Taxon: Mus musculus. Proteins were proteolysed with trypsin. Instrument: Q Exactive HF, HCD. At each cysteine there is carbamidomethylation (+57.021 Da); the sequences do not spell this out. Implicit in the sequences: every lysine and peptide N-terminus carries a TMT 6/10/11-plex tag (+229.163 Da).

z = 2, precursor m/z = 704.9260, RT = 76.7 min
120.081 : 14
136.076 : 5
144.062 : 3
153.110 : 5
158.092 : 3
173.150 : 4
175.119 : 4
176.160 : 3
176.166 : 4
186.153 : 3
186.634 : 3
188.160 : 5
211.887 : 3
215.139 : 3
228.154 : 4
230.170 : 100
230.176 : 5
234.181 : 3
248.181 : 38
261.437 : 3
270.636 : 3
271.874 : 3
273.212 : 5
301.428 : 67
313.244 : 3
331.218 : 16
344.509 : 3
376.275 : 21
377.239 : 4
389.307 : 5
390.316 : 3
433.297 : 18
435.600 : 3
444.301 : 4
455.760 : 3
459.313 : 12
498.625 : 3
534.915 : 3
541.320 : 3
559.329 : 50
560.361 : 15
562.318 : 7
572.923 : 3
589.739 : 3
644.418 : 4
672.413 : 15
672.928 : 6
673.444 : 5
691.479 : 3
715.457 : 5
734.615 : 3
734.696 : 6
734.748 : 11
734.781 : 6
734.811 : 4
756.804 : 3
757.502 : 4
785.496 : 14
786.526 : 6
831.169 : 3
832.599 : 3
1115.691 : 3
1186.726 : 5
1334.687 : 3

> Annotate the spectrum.
mz,ion
376.275,y1
331.218,b1
444.301,b2
559.329,b3
672.413,b4
785.496,b5
459.313,y2-CH4SO
560.361,y3-CH4SO
673.444,y4-CH4SO
786.526,y5-CH4SO
541.320,b3-H2O
644.418,a4
757.502,a5
672.928,parent-CH4SO^2
230.170,cleaved tag

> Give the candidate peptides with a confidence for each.
TLDLLTM(ox)K (prob. 98%)

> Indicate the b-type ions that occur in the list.
b1, b2, b3, b4 and b5.

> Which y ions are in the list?
y1.

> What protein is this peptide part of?
Septin-10 (Septin10, Q8C650), residues 161 to 168.

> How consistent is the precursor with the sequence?
The calculated m/z comes out at 704.9279, for an error of -2.7 ppm.